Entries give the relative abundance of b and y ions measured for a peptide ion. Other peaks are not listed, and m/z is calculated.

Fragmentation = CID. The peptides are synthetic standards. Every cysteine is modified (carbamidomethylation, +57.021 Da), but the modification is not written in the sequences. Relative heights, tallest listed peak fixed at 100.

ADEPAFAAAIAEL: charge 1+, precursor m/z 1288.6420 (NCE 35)
587.340 4.0 = y6, 631.272 3.0 = b6, 658.377 6.0 = y7, 702.309 5.0 = b7, 773.346 11.0 = b8
805.445 2.0 = y8, 844.384 32.0 = b9, 957.468 85.0 = b10, 973.535 11.0 = y10, 1028.505 66.0 = b11
1102.578 3.0 = y11, 1157.547 100.0 = b12

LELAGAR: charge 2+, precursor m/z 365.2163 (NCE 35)
243.134 60.0 = b2, 244.153 8.0 = y5²⁺, 303.178 12.0 = y3, 356.218 20.0 = b3, 374.215 21.0 = y4
427.255 6.0 = b4, 487.299 100.0 = y5, 616.341 5.0 = y6

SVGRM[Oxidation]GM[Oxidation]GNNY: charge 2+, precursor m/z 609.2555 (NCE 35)
182.081 1.0 = y1, 187.108 2.0 = b2, 296.124 7.0 = y2, 376.165 3.0 = b7²⁺, 400.230 8.0 = b4
410.167 2.0 = y3, 461.697 6.0 = b9²⁺, 467.188 5.0 = y4, 487.695 8.0 = y8²⁺, 516.205 56.0 = y9²⁺
518.719 100.0 = b10²⁺, 547.266 16.0 = b5, 565.740 14.0 = y10²⁺, 614.224 1.0 = y5, 671.245 6.0 = y6
751.323 13.0 = b7, 808.344 4.0 = b8, 818.281 7.0 = y7, 922.387 15.0 = b9, 974.382 3.0 = y8
1031.403 19.0 = y9, 1036.430 2.0 = b10

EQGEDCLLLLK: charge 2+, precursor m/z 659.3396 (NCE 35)
258.108 8.0 = b2, 260.197 70.0 = y2, 373.281 100.0 = y3, 437.757 3.0 = y7²⁺, 444.173 4.0 = b4
486.365 45.0 = y4, 502.278 2.0 = y8²⁺, 530.789 15.0 = y9²⁺, 559.199 11.0 = b5, 594.818 4.0 = y10²⁺
599.449 18.0 = y5, 719.230 1.0 = b6, 759.480 37.0 = y6, 832.314 2.0 = b7, 874.507 79.0 = y7
945.398 7.0 = b8, 1003.549 8.0 = y8, 1058.482 13.0 = b9, 1060.571 55.0 = y9, 1171.566 10.0 = b10

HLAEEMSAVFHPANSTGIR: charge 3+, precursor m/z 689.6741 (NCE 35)
223.640 4.0 = y4²⁺, 251.150 12.0 = b2, 322.187 1.0 = b3, 408.222 3.0 = y8²⁺, 451.230 2.0 = b4
476.752 4.0 = y9²⁺, 533.304 1.0 = y5, 550.286 2.0 = y10²⁺, 580.273 2.0 = b5, 626.793 17.0 = b11²⁺
635.339 2.0 = y12²⁺, 647.347 3.0 = y6, 675.319 1.0 = b12²⁺, 678.855 4.0 = y13²⁺, 711.313 1.0 = b6
718.384 3.0 = y7, 744.375 7.0 = y14²⁺, 798.345 2.0 = b7, 808.896 7.0 = y15²⁺, 815.437 51.0 = y8
869.382 4.0 = b8, 873.417 16.0 = y16²⁺, 890.410 1.0 = b17²⁺, 908.936 100.0 = y17²⁺, 952.496 8.0 = y9
965.478 23.0 = y18²⁺, 968.451 7.0 = b9, 1099.564 7.0 = y10, 1115.519 12.0 = b10, 1198.633 1.0 = y11
1252.578 1.0 = b11

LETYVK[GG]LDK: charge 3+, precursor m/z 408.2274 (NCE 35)
147.113 11.0 = y1, 188.116 1.0 = y3²⁺, 243.134 44.0 = b2, 262.140 27.0 = y2, 309.184 25.0 = y4²⁺
344.182 12.0 = b3, 358.719 17.0 = y5²⁺, 375.224 46.0 = y3, 424.729 3.0 = b6²⁺, 440.250 8.0 = y6²⁺
481.271 100.0 = b7²⁺, 490.774 75.0 = y7²⁺, 507.245 12.0 = b4, 538.785 8.0 = b8²⁺, 555.295 73.0 = y8²⁺
606.313 11.0 = b5, 617.362 22.0 = y4, 716.430 16.0 = y5, 848.451 2.0 = b6

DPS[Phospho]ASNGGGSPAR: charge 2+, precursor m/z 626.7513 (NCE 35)
213.087 7.0 = b2, 246.156 2.0 = y2, 343.209 54.0 = y3, 380.085 6.0 = b3, 401.694 1.0 = y9²⁺
430.241 20.0 = y4, 437.212 2.0 = y10²⁺, 451.122 11.0 = b4, 487.262 26.0 = y5, 520.711 41.0 = y11²⁺
538.154 15.0 = b5, 544.284 37.0 = y6, 569.238 100.0 = y12²⁺, 601.305 56.0 = y7, 652.197 15.0 = b6
709.219 5.0 = b7, 715.348 52.0 = y8, 766.240 6.0 = b8, 802.380 93.0 = y9, 823.262 9.0 = b9
873.417 30.0 = y10, 910.294 15.0 = b10, 1040.416 9.0 = y11, 1078.384 3.0 = b12